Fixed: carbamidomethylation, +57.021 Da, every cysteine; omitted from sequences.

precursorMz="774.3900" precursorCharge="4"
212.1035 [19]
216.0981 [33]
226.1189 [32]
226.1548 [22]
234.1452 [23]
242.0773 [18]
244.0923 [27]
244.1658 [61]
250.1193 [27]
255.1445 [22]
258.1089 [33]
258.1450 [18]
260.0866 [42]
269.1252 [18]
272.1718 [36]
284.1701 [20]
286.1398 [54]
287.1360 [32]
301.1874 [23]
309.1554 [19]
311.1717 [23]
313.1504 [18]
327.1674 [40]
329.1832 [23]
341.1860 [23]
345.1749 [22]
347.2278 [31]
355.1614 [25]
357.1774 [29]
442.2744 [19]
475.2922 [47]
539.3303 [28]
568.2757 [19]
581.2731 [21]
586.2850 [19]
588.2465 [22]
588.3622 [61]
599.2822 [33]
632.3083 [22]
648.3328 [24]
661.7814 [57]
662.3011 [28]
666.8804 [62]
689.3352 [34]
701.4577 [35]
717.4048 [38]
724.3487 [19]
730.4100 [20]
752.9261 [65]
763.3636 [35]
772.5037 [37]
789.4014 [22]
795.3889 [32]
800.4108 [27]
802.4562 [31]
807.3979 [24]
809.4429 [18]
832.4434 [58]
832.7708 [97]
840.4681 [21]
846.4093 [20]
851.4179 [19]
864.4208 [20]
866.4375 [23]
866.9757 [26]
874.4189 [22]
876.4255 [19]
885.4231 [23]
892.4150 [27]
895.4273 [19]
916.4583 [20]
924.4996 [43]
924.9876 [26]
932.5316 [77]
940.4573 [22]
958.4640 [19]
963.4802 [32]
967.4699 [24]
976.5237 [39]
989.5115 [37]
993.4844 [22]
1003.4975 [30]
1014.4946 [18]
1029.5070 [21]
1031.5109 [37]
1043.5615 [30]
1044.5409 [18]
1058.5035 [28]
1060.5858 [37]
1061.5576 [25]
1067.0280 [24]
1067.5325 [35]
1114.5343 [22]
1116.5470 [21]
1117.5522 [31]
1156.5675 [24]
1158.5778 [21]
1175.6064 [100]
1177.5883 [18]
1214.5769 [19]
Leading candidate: SAQSPGAPPGPGLEDEVATPAAPRPGFPAVPR picked at isotope +1
Confidence: 90%
Mods: none
Formula: C137H213N39O43
Intensity explained: 23%
Bonds covered: 13 of 31
Source protein: Perilipin-1 (PLIN1, O60240)
Neutral mass: 3093.531 Da (M+1 peak)
Order not shown by the fragments: S1-Q3, S4-A7, P8-L13, P20-R24, P25-F27, A29-V30, P31-R32
Ions assigned: 272.1718 is y2 | 442.2744 is y4 | 539.3303 is y5 | 840.4681 is y8 | 666.8804 is y13++ | 717.4048 is y14++ | 752.9261 is y15++ | 802.4562 is y16++ | 866.9757 is y17++ | 924.4996 is y18++ | 832.4434 is y25+++ | 287.1360 is b3 | 599.2822 is b7 | 1117.5522 is b13 | 255.1445 is y2-NH3 | 269.1252 is b3-H2O | 581.2731 is b7-H2O | 832.7708 is y25+++ 13C

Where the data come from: Sample origin: Homo sapiens. Experimental condition: material: lymph node metastasis tissue; clinical group: metastatic melanoma; extract: unfractionated tryptic digest of tissue lysate; method: nano-LC C18, Q Exactive top10 DDA. Digestion enzyme: trypsin. How were the ions fragmented? By HCD.